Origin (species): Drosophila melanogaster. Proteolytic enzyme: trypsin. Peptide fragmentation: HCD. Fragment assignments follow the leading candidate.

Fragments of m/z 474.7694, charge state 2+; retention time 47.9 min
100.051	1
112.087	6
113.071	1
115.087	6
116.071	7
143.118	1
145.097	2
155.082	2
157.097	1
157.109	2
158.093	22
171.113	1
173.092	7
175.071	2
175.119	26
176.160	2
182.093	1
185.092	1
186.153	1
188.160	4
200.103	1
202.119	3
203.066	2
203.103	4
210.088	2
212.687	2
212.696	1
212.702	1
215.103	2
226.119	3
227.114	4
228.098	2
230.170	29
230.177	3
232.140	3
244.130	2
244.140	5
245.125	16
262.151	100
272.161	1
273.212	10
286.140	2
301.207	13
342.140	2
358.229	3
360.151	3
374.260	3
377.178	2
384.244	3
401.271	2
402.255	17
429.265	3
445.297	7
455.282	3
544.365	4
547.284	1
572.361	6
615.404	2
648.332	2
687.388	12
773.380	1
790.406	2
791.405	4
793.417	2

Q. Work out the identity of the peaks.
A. 175.119 (y1) | 262.151 (y2) | 377.178 (y3) | 547.284 (y5) | 648.332 (y6) | 301.207 (b1) | 402.255 (b2) | 572.361 (b4) | 687.388 (b5) | 157.109 (y1-H2O) | 158.093 (y1-NH3) | 244.140 (y2-H2O) | 245.125 (y2-NH3) | 360.151 (y3-NH3) | 384.244 (b2-H2O) | 455.282 (b3-H2O) | 273.212 (a1) | 374.260 (a2) | 445.297 (a3) | 544.365 (a4) | 143.118 (internal AV-CO) | 145.097 (internal TA-CO) | 155.082 (internal TA-H2O) | 171.113 (internal AV) | 173.092 (internal TA) | 175.071 (internal DS-CO) | 203.066 (internal DS) | 215.103 (internal VD) | 272.161 (internal TAV) | 286.140 (internal AVD) | 112.087 (imm. R-NH3) | 230.170 (intact tag)

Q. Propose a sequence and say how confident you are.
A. [TMT6plex]-ATAVDSR
How sure: secure
Other candidates: nothing close

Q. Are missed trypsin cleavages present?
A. None.